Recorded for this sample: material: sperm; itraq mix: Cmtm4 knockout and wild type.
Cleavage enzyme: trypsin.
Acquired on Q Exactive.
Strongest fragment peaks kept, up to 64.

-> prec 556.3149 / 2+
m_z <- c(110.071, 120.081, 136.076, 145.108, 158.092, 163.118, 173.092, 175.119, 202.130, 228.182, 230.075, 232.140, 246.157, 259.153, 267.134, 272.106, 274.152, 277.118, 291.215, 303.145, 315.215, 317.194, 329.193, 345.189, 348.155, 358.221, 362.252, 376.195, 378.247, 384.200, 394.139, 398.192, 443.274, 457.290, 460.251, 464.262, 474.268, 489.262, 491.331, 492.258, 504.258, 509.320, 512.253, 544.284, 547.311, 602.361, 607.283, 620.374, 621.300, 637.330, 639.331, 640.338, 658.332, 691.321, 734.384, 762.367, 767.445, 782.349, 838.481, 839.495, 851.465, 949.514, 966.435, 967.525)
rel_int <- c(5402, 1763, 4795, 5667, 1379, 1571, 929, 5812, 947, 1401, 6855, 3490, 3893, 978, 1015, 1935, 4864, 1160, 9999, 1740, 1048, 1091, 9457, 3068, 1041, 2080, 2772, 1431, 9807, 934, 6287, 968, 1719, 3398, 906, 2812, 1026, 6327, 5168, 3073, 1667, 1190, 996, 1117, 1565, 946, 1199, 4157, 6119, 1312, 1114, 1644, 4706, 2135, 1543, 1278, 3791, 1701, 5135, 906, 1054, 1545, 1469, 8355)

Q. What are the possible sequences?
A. [+144.1021]-EAFEISK[+144.1021]
Match probability: 99%

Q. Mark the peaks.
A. imm(F) (120.08), whole tag (145.11), a1+ (246.16), b1+ (274.15), y1+ (291.22), a2+ (317.19), b2+ (345.19), internal-AFE (348.16), y2+ (378.25), a3+ (464.26), y3+ (491.33), b3+ (492.26), parent-H2O++ (547.31), y4-H2O+ (602.36), y4+ (620.37), b4+ (621.30), b5+ (734.38), y5+ (767.45), y6+ (838.48)